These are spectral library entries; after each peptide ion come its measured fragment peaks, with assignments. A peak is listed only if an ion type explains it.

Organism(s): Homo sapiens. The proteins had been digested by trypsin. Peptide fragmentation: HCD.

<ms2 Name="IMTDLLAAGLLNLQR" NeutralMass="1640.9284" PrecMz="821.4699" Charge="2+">
<peaks>
  <Peak mass="175.119" abundance="0.11" annotation="y1"/>
  <Peak mass="227.177" abundance="0.08" annotation="int. LL"/>
  <Peak mass="303.176" abundance="0.11" annotation="y2"/>
  <Peak mass="443.249" abundance="0.11" annotation="int. TDLL"/>
  <Peak mass="461.206" abundance="0.10" annotation="b4"/>
  <Peak mass="530.306" abundance="0.55" annotation="y4"/>
  <Peak mass="574.295" abundance="0.12" annotation="b5"/>
  <Peak mass="643.388" abundance="0.42" annotation="y5"/>
  <Peak mass="811.435" abundance="0.10" annotation="b8-H2O"/>
  <Peak mass="813.498" abundance="1.00" annotation="y7"/>
  <Peak mass="884.530" abundance="0.80" annotation="y8"/>
  <Peak mass="955.576" abundance="0.66" annotation="y9"/>
  <Peak mass="1068.657" abundance="0.29" annotation="y10"/>
</peaks>
</ms2>
Confidence in the match: 99%